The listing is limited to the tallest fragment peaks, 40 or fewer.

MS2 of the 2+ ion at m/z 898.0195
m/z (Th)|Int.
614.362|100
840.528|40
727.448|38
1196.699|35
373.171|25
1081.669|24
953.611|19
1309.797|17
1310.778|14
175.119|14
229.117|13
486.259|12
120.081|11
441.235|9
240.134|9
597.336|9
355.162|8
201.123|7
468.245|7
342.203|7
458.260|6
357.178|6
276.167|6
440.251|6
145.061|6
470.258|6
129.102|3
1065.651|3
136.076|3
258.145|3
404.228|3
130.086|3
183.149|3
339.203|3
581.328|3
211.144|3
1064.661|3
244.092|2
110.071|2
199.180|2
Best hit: GSLDILDQLLLPLQTR - high
Mods: none; Calculated monoisotopic mass: 1794.0251 Da; Matched intensity: 89%; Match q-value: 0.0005; Taxon: Spodoptera frugiperda; Residues whose order the peaks leave open: G1-S2, P12-L13
Marked peaks: 175.119 (y1); 276.167 (y2); 404.228 (y3); 614.362 (y5); 727.448 (y6); 840.528 (y7); 953.611 (y8); 1081.669 (y9); 1196.699 (y10); 1309.797 (y11); 145.061 (b2); 258.145 (b3); 373.171 (b4); 486.259 (b5); 597.336 (y5-17); 1064.661 (y9-17); 240.134 (b3-18); 355.162 (b4-18); 468.245 (b5-18); 581.328 (b6-18); 458.260 (a5); 183.149 (internal LP-28); 201.123 (internal SL); 211.144 (internal LP); 229.117 (internal LD); 244.092 (internal DQ); 339.203 (internal PLQ); 342.203 (internal LDI); 357.178 (internal LDQ); 440.251 (internal PLQT); 470.258 (internal ILDQ)

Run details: The study covers Spodoptera frugiperda and Trichoplusia ni. Sample conditions: strain: Sf21; material: cells; extract: tryptic peptides, high pH reversed-phase prefractionated; method: MaxQuant Andromeda peak list, HCD FTMS. Proteins were proteolysed with trypsin. These are deconvoluted peaks, so an ion of higher charge, the precursor included, can appear at its 1+ m/z.